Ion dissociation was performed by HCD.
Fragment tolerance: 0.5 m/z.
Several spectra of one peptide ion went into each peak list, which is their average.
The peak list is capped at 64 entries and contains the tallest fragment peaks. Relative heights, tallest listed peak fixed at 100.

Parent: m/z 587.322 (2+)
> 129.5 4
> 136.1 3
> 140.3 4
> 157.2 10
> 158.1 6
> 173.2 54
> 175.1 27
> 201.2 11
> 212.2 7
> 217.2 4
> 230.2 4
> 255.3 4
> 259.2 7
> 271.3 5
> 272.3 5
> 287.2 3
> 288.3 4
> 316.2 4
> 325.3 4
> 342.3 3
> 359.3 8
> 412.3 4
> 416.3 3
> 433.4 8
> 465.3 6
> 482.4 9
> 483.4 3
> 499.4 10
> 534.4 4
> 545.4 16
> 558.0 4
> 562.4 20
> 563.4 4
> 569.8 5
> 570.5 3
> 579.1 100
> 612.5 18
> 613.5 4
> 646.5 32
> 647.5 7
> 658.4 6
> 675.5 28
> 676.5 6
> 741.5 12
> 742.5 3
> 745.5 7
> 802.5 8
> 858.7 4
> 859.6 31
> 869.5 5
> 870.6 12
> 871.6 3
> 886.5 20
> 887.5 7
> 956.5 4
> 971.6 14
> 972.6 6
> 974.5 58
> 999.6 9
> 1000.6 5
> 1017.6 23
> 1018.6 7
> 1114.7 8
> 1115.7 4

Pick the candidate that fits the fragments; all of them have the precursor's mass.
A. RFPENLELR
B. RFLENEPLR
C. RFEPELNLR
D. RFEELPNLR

D (RFEELPNLR). Counting the matched b and y ions gives 6 for A, 6 for B, 8 for C and 12 for D.

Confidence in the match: confident
What each peak is:
157.2	y1-H2O
175.1	y1
271.3	y2-NH3
287.2	b2-NH3
288.3	y2
416.3	b3-NH3
433.4	b3
482.4	y4-NH3
483.4	y4-NH3 13C
499.4	y4
534.4	a4
545.4	b4-NH3
562.4	b4
563.4	b4 13C
612.5	y5
613.5	y5 13C
658.4	b5-NH3
675.5	b5
676.5	b5 13C
741.5	y6
742.5	y6 13C
869.5	b7-NH3
870.6	y7
871.6	y7 13C
886.5	b7
887.5	b7 13C
971.6	a8
999.6	b8
1017.6	y8
1018.6	y8 13C